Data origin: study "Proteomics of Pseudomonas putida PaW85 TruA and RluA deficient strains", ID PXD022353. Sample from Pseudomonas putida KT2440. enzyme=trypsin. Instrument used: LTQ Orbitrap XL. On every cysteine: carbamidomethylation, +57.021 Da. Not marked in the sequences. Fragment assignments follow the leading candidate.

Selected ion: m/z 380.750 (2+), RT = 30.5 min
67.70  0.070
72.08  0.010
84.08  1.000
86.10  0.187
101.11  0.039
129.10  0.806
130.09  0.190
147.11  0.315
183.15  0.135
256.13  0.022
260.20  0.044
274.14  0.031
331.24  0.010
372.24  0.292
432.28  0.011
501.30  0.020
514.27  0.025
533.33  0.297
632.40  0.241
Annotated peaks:
- 84.08: immonium K-NH3
- 129.10: y1-H2O
- 147.11: y1
- 533.33: y5
- 372.24: prec-NH3++
- 632.40: y6
- 130.09: y1-NH3
- 86.10: immonium L/I
- 260.20: y2
- 101.11: a1
- 274.14: int TTA
- 256.13: int TTA-H2O
- 501.30: b5
- 432.28: y4
- 331.24: y3
- 72.08: immonium V
Top hit: KVTTALK
Confidence: confident, 99%
Elemental formula: C34H65N9O10; Share of listed intensity explained: 94%; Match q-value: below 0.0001; Protein's organism: Pseudomonas putida; Neutral mass: 759.485 Da; Order taken from the database: none